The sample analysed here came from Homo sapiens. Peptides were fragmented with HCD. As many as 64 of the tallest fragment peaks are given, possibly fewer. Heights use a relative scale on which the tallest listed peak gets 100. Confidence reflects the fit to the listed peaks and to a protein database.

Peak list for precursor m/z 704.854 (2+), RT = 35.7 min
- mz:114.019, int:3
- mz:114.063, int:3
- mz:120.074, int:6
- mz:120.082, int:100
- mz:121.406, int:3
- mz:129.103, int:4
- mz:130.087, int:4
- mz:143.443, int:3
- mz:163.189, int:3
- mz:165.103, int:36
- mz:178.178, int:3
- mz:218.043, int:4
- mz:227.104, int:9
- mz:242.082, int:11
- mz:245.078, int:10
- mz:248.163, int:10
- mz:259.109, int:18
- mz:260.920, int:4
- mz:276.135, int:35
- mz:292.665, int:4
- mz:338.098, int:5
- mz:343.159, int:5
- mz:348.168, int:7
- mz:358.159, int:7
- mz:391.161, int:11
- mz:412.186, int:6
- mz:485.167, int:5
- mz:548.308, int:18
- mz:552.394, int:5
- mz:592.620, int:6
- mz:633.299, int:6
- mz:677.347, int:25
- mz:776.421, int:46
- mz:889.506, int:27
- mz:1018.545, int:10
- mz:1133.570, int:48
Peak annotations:
y2 +TK 248.163
y5 +NSV 548.308
y6 +E 677.347
y7 +V 776.421
y8 +I 889.506
y9 +E 1018.545
y10 +D 1133.570
b2 +FQ 276.135
b3 +D 391.161
b5 +EI 633.299
y1-H2O 129.103
y1-NH3 130.087
b2-NH3 259.109
internal DE 245.078
imm. F 120.082
Candidate: FQDEIVENSVTK
Estimated probability: 99%
Molecular formula: C61H97N15O23
Calculated mass: 1407.6882 Da
Explained intensity: 73%
Bonds covered: 7 of 11
Stretches of unproven order: F1-Q2, N8-V10, T11-K12